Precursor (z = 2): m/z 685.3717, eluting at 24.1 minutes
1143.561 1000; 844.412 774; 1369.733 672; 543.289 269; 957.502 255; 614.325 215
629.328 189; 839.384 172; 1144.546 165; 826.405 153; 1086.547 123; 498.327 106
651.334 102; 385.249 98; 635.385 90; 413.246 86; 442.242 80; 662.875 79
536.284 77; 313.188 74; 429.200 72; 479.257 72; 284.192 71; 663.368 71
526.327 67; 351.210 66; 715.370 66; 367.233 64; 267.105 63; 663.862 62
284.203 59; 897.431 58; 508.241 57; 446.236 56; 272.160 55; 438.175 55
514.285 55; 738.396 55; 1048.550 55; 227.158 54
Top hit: LLGEIETATHGTK
Reliability: high
Calculated monoisotopic mass: 1368.7249 Da
Explained intensity: 69%
Bond coverage: 8 of 12
Protein: HsdS, type I restriction-modification system, S subunit (hsdS, Q578W5)
Neutral mass: 1368.729 Da
Order taken from the database: H10-K13
Interpreted peaks:
y4+ 442.242
y5+ 543.289
y6+ 614.325
y7+ 715.370
y8+ 844.412
y9+ 957.502
y9++ 479.257
y10+ 1086.547
y11+ 1143.561
b3+ 284.192
b4+ 413.246
b5+ 526.327
y8-H2O+ 826.405
b7-H2O+ 738.396
a5+ 498.327
parent+ 1369.733
internal GEIE 429.200

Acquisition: organism=Brucella abortus. Recorded for this sample: material: cell lysate; extract: Strep-tag affinity pull-down of MpcA (MagStrep XT beads). Proteins were cut into peptides with trypsin. The instrument was timsTOF Pro.